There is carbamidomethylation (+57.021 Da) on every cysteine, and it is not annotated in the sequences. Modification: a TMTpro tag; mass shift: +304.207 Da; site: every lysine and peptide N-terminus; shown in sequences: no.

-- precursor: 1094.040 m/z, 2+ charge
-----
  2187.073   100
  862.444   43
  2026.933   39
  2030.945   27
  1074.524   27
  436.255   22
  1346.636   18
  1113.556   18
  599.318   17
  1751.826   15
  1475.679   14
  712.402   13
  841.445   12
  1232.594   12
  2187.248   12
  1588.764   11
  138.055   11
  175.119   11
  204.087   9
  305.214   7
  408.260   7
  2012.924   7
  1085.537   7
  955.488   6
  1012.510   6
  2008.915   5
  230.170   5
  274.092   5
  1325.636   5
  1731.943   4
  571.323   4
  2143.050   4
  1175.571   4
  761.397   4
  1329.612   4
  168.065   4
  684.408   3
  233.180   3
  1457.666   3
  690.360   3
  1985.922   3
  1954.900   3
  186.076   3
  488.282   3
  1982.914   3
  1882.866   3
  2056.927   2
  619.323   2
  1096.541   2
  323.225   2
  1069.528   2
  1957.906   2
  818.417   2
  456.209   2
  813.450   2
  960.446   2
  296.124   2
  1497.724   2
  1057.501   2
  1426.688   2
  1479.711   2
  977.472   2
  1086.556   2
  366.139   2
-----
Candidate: MYLENGTPDTAAMALER
Posterior probability: 0.99
Alternative assignments: -
Modifications: only the fixed ones; Calculated mass: 2186.0672 Da; Cleavages seen: 14 of 16; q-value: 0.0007; Observed mass: 2186.065 Da; Termini: one end was not made by the enzyme
Annotation:
175.119  y1
305.214  tag ion
408.260  a1
436.255  b1
456.209  int(PDTAA)
488.282  y4
571.323  a2
599.318  b2
619.323  y5
684.408  a3
690.360  y6
712.402  b3
761.397  y7
813.450  a4
841.445  b4
862.444  y8
955.488  b5
960.446  y9-NH3
977.472  y9
1012.510  b6
1057.501  y10-NH3
1074.524  y10
1113.556  b7
1175.571  y11
1232.594  y12
1325.636  b9
1329.612  y13-NH3
1346.636  y13
1426.688  b10
1457.666  y14-H2O
1475.679  y14
1479.711  b11-H2O
1497.724  b11
1588.764  y15
1751.826  y16
2187.073  precursor

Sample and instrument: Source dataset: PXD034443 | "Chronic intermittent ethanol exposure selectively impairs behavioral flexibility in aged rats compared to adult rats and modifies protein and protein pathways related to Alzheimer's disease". Source organism: Rattus norvegicus. Sample details: material: hippocampus; time: aged (70 weeks old at start); tmt mix: ethanol gavage and water gavage rats; fraction: 20. Digestion of the proteins employed trypsin. The data come from Q Exactive HF.